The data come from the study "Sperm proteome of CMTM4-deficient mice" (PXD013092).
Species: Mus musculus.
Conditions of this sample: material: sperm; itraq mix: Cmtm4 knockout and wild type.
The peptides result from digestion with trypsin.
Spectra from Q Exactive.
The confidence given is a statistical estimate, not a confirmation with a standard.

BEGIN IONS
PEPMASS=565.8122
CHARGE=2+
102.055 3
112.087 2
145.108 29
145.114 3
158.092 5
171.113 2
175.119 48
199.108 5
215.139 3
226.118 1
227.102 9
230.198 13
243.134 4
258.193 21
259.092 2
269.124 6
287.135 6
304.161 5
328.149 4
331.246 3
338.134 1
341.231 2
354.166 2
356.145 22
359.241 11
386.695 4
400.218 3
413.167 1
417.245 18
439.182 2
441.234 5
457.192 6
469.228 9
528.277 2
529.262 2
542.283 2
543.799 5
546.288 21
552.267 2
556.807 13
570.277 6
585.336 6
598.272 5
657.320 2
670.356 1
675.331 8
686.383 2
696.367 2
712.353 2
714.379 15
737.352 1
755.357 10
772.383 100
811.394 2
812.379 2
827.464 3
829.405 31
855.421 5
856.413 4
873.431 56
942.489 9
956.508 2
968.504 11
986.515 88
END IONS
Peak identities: [(175.119, "y1"), (304.161, "y2"), (417.245, "y3"), (546.288, "y4"), (675.331, "y5"), (772.383, "y6"), (386.695, "y6(2+)"), (873.431, "y7"), (258.193, "b1"), (359.241, "b2"), (585.336, "b4"), (714.379, "b5"), (827.464, "b6"), (956.508, "b7"), (158.092, "y1-NH3"), (287.135, "y2-NH3"), (400.218, "y3-NH3"), (528.277, "y4-H2O"), (529.262, "y4-NH3"), (657.320, "y5-H2O"), (755.357, "y6-NH3"), (855.421, "y7-H2O"), (341.231, "b2-H2O"), (696.367, "b5-H2O"), (230.198, "a1"), (331.246, "a2"), (686.383, "a5"), (556.807, "precursor-H2O(2+)"), (171.113, "int(TP-CO)"), (199.108, "int(TP)"), (215.139, "int(EI-CO)"), (227.102, "int(PE)"), (243.134, "int(EI)"), (259.092, "int(EE)"), (328.149, "int(TPE)"), (338.134, "int(PEE-H2O)"), (356.145, "int(PEE)"), (457.192, "int(TPEE)"), (469.228, "int(PEEI)"), (598.272, "int(PEEIE)"), (102.055, "imm(E)"), (112.087, "imm(R-NH3)"), (145.108, "intact tag")]
Peptide matches:
1. (itraq4)-LTPEEIER, 0.99
Mods: an iTRAQ 4-plex tag on the N-terminus
Theoretical neutral mass: 1129.6101 Da
Precursor error: -0.2 ppm
Protein's organism: Mus musculus
Measured neutral mass: 1129.610 Da